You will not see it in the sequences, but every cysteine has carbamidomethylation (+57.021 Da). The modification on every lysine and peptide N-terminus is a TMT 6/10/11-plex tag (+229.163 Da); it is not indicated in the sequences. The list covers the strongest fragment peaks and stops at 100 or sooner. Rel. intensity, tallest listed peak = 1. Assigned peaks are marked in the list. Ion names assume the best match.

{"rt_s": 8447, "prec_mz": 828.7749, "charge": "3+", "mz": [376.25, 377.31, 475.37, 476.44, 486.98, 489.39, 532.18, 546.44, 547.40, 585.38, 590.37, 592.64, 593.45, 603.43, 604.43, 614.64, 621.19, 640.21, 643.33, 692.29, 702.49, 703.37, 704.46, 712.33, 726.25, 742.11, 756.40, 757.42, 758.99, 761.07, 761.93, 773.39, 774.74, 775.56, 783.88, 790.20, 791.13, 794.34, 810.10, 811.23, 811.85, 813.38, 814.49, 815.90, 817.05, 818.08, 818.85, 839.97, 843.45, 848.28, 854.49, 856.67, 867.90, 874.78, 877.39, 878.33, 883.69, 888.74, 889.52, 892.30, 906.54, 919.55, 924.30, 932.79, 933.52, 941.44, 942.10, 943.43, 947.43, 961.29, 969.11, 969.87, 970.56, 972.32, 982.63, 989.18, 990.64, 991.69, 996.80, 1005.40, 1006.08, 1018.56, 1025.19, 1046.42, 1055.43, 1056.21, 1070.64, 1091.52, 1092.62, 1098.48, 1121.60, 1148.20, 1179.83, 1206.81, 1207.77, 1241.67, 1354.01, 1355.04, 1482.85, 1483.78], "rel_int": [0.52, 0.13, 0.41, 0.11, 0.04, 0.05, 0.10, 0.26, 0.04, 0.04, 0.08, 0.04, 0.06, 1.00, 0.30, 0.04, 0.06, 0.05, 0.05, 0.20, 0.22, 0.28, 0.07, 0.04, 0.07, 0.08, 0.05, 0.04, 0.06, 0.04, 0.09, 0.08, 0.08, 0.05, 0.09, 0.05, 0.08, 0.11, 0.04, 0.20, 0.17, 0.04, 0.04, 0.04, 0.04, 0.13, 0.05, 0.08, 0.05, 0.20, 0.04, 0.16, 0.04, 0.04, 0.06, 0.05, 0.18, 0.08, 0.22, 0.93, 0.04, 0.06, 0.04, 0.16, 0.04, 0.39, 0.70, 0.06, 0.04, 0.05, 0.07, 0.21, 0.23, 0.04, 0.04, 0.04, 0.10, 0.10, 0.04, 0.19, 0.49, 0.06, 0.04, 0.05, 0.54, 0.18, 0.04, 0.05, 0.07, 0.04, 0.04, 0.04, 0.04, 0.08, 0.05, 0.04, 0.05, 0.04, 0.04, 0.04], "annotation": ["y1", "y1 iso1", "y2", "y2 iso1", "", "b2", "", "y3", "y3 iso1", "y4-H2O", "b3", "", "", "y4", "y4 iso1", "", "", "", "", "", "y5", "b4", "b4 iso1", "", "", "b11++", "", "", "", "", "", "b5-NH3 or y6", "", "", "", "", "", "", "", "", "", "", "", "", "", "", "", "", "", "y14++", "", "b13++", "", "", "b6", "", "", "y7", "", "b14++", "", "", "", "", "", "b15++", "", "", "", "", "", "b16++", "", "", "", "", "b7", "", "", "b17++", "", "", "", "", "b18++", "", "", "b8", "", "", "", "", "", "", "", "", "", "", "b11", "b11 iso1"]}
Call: QMTISSLTDFENDAVGAVK (prob. 0.99)
PTMs: only the fixed ones; Formula: C102[13C]8H180N24[15N]2O36S; Precursor mass error: +1.8 ppm; Cleavages seen: 15 of 18; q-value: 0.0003; Protein: Uncharacterized protein (PAPYR_6508, A0ABQ8UHC5); Protein's organism: Paratrimastix pyriformis; Precursor neutral mass: 2483.303 Da

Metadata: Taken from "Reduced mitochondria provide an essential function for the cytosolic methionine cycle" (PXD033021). The sample was taken from Paratrimastix pyriformis. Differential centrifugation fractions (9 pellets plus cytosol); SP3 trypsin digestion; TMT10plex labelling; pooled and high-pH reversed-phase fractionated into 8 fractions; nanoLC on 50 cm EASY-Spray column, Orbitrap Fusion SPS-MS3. The sample: material: cells; tmt channels: differential centrifugation subcellular fractions (LOPIT). Proteins were proteolysed with trypsin. Setup: Orbitrap Fusion, CID. Expect fragment mass errors of up to 0.5 m/z.